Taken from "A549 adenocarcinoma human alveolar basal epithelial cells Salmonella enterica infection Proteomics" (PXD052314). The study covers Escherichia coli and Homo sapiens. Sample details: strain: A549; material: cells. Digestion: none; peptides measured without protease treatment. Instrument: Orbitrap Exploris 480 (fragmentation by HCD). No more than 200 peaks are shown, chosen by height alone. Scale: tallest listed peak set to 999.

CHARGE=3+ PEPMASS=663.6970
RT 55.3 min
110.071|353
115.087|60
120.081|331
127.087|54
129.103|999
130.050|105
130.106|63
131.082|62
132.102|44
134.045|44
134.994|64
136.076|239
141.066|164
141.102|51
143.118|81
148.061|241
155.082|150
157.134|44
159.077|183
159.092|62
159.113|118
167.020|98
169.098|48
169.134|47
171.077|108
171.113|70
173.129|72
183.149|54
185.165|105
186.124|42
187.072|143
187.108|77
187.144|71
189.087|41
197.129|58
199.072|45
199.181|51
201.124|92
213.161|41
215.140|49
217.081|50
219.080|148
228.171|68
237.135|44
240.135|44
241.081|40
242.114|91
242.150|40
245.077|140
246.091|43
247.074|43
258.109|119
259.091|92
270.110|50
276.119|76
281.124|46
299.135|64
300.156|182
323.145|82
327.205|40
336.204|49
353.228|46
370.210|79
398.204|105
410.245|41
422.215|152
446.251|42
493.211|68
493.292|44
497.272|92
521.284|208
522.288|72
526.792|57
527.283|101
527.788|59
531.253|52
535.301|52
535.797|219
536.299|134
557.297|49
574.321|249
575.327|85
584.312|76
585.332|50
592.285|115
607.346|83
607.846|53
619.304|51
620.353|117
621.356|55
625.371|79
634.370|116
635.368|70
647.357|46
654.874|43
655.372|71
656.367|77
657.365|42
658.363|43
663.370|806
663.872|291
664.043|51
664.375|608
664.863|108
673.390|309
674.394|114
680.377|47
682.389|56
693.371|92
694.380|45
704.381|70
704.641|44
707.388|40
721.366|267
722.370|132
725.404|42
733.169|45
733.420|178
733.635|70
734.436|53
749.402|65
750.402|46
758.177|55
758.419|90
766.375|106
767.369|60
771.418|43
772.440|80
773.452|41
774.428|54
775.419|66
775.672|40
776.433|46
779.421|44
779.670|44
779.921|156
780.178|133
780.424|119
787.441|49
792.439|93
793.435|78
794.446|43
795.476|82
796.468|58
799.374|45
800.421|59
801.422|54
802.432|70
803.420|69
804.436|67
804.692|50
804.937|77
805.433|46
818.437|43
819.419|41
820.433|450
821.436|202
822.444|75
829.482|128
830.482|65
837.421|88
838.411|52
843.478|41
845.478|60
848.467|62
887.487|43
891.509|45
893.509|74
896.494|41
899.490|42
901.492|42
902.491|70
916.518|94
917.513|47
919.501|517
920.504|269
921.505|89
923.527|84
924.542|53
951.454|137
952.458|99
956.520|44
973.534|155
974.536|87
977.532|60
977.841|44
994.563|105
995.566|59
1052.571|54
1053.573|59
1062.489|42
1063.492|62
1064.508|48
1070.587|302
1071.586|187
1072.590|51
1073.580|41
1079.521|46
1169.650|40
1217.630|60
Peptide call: ADLVNAHVVPGSGVVKGLQE
Chance of being right: 99%
PTMs: none; Error: +0.0 ppm; Cleavages seen: 14 of 19; Measured neutral mass: 1988.069 Da; Residues the ladder does not order: A1-D2, V4-H7, G17-L18
Peaks accounted for: 148.061 [y1]; 276.119 [y2]; 574.321 [y5]; 673.390 [y6]; 829.482 [y8]; 916.518 [y9]; 973.534 [y10]; 1070.587 [y11]; 535.797 [y11²⁺]; 1169.650 [y12]; 585.332 [y12²⁺]; 187.072 [b2]; 300.156 [b3]; 721.366 [b7]; 820.433 [b8]; 919.501 [b9]; 1073.580 [b11]; 1217.630 [b13]; 772.440 [b16²⁺]; 130.050 [y1-H2O]; 258.109 [y2-H2O]; 259.091 [y2-NH3]; 557.297 [y5-NH3]; 656.367 [y6-NH3]; 899.490 [y9-NH3]; 1052.571 [y11-H2O]; 526.792 [y11-H2O²⁺]; 527.283 [y11-NH3²⁺]; 901.492 [b9-H2O]; 792.439 [b17-NH3²⁺]; 159.077 [a2]; 693.371 [a7]; 891.509 [a9]; 127.087 [int. PG-CO]; 143.118 [int. GL-CO]; 155.082 [int. PG]; 169.134 [int. VP-CO]; 171.113 [int. GL]; 185.165 [int. LV-CO]; 186.124 [int. KG]; 197.129 [int. VP]; 213.161 [int. LV]; 228.171 [int. VK]; 237.135 [int. HV]; 242.114 [int. PGS]; 242.150 [int. LQ]; 299.135 [int. PGSG]; 323.145 [int. NAH]; 327.205 [int. LVN]; 336.204 [int. HVV]; 398.204 [int. PGSGV]; 422.215 [int. VNAH]; 497.272 [int. PGSGVV]; 110.071 [imm. H]; 527.788 [y11-NH3²⁺ isotope]; 536.299 [y11²⁺ isotope]; 575.327 [y5 isotope]; 657.365 [y6-NH3 isotope]; 674.394 [y6 isotope]; 694.380 [a7 isotope]; 722.370 [b7 isotope]; 821.436 [b8 isotope]; 822.444 [b8 2nd isotope]; 830.482 [y8 isotope]; 920.504 [b9 isotope]; 921.505 [b9 2nd isotope]; 974.536 [y10 isotope]; 1053.573 [y11-H2O isotope]; 1071.586 [y11 isotope]; 1072.590 [y11 2nd isotope]
Probably mixed in: DMQNAFRSLED, 2+, precursor 663.29. Ions: 134.045 [y1]; 247.074 [b2]; 619.304 [y5]; 766.375 [y6]; 951.454 [y8]; 1079.521 [y9]